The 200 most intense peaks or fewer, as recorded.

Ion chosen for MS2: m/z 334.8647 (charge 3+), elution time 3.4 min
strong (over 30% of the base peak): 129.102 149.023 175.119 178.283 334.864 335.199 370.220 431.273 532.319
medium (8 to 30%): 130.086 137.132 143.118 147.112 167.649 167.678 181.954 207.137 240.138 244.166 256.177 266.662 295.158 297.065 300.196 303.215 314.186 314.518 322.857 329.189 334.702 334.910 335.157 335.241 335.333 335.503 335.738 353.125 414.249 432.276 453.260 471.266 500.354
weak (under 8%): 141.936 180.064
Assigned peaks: 431.273 y3 | 370.220 b3 | 175.119 y1 | 334.864 parent³⁺ | 335.199 parent³⁺ iso1 | 532.319 y4 | 256.177 b2 | 303.215 y2 | 471.266 b4 | 432.276 y3 iso1 | 453.260 b4-H2O | 329.189 parent-NH3³⁺ | 414.249 y3-NH3 | 266.662 y4²⁺
Candidates:
  RVNTTQKR | 0.99
Modifications: none; Calculated monoisotopic mass: 1001.5730 Da; Share of listed intensity explained: 40%; Backbone bonds with an ion: 6 of 7; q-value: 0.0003; Protein's organism: Mus musculus

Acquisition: The specimen is from Mus musculus. Sample conditions: material: chromatoid body from testis; genotype: control (Smg6 floxed, Ngn3-Cre negative); extract: DDX4 immunoprecipitation (chromatoid body isolation). For digestion, trypsin was used. Fragmentation by HCD; spectra measured on LTQ Orbitrap Elite.